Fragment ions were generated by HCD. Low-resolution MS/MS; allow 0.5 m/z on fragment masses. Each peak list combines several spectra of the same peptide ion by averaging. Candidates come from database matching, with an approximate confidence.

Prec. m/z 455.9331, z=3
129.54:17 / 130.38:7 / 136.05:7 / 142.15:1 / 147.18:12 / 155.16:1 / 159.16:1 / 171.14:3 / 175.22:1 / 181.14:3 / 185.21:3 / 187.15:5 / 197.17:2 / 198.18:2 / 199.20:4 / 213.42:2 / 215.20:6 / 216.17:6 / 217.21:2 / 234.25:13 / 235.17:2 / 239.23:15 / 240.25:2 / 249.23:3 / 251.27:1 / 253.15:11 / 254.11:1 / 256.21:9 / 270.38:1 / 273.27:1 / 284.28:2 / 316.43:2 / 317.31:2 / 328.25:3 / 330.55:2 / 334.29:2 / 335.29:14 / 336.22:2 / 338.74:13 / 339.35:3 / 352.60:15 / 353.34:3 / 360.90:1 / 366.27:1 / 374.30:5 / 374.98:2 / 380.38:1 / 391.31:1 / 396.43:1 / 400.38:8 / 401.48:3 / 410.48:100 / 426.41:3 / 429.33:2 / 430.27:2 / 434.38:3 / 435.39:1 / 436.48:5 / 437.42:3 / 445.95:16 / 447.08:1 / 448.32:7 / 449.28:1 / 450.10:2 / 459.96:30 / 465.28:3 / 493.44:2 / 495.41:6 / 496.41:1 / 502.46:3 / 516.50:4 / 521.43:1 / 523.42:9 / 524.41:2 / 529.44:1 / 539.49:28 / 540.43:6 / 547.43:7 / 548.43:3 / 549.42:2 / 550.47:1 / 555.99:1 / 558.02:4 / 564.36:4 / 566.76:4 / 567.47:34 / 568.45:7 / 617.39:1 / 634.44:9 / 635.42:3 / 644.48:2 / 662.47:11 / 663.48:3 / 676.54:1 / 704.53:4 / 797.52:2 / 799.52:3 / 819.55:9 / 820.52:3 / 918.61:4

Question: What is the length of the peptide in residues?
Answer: The peptide has 12 residues.

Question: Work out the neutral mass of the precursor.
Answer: Take the m/z, subtract 1.00728, multiply what remains by 3, and you get 1364.777 Da.

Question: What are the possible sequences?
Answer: VRPTIHDVITSK (confidence 0.99)

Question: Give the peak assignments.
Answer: 147.18: y1 | 234.25: y2 | 239.23: b2-NH3 | 256.21: b2 | 335.29: y3 | 338.74: y9^3 or b9-H2O^3 | 352.60: b6^2 | 353.34: b3 | 400.38: y7^2 | 410.48: b7^2 | 426.41: a4 | 448.32: y4 | 449.28: y4 M+1 | 459.96: b8^2 | 516.50: b9^2 | 539.49: a5 | 547.43: y5 | 548.43: y5 M+1 | 567.47: b5 | 568.45: b5 M+1 | 662.47: y6 | 663.48: y6 M+1 | 704.53: b6 | 799.52: y7 | 819.55: b7 | 820.52: b7 M+1 | 918.61: b8

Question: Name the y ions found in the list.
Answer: y1, y2, y3, y4, y5, y6 and y7.